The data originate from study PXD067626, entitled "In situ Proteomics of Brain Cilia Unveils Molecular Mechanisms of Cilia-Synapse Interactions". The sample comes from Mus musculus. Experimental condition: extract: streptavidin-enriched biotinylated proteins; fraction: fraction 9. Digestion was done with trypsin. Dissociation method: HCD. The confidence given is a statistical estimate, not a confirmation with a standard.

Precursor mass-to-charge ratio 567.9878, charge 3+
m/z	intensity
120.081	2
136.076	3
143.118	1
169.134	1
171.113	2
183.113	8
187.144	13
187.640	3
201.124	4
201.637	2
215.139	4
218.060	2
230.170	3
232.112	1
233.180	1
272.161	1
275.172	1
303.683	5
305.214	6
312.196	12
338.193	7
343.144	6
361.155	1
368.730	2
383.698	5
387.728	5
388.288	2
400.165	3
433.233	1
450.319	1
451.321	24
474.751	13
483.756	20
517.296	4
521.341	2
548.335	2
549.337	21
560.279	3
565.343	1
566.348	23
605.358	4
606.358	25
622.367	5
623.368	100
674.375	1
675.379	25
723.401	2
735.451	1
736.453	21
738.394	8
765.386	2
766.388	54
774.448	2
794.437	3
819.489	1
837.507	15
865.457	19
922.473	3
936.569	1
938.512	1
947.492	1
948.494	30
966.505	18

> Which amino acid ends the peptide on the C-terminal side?
Lysine, i.e. K.

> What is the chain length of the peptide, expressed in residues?
The peptide is 10 residues long.

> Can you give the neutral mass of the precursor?
The value is 1700.942 Da, the product of (m/z − 1.00728) and 3.

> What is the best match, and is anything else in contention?
(tmtpro)-PFGC(cam)VTLGDK(tmtpro) (confidence 0.99)

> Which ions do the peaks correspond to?
120.081: imm. F
143.118: int. LG-CO
171.113: int. LG
183.113: int. VT-H2O
187.144: int. TL-CO
201.124: int. VT
215.139: int. TL
218.060: int. GC(cam)
272.161: int. TLG
305.214: tag ion
343.144: int. C(cam)VT-H2O
361.155: int. C(cam)VT
368.730: y4^2+
451.321: y1
521.341: a2
548.335: y2-H2O
549.337: b2
566.348: y2
605.358: y3-H2O
606.358: b3
623.368: y3
736.453: y4
738.394: a4
766.388: b4
819.489: y5-H2O
837.507: y5
865.457: b5
936.569: y6
938.512: a6
948.494: b6-H2O
966.505: b6

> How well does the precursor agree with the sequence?
The expected m/z is 567.9878, making the error -0.1 ppm.

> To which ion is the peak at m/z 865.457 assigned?
m/z: 865.457 | Ion: b5 | Description: the first 5 residues (PFGCV), charge 1+

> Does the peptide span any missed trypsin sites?
No missed cleavages.